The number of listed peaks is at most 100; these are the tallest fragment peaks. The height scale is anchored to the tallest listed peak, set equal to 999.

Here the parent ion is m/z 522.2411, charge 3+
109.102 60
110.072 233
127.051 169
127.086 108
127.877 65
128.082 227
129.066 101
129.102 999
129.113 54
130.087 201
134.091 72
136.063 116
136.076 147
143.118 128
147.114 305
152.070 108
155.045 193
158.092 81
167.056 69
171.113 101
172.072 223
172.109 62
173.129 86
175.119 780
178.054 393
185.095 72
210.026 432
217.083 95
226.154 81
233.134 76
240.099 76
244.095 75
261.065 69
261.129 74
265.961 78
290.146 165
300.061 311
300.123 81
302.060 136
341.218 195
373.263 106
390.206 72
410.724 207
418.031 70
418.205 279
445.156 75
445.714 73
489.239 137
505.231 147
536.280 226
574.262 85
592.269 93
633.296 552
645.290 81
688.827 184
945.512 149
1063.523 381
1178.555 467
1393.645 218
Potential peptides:
  GNQSDNEQRPTYR: very high, 99%
Theoretical neutral mass: 1563.7026 Da
Explained intensity: 33%
Backbone bonds with an ion: 7 of 12
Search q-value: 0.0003
Measured neutral mass: 1563.701 Da
Identified fragments: immonium R (129.113), immonium Y (136.076), b2-NH3 (155.045), y1-NH3 (158.092), b2 (172.072), y1 (175.119), y6^2+ (410.724), y4 (536.280), y10^2+ (633.296), y8 (1063.523), y9 (1178.555), y11 (1393.645)

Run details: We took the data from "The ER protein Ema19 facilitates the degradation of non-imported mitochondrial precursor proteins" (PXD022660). Organisms in this study: Chlamydomonas reinhardtii and Saccharomyces cerevisiae. Sample conditions: material: cell lysate; medium: full medium with 2% glucose; extract: GFP-Trap co-immunoprecipitation, on-bead tryptic digest. The digest was prepared with trypsin. Mass spectrometer used: Q Exactive HF. The peak lists were processed by MaxQuant, which moves fragments of known charge to their 1+ m/z.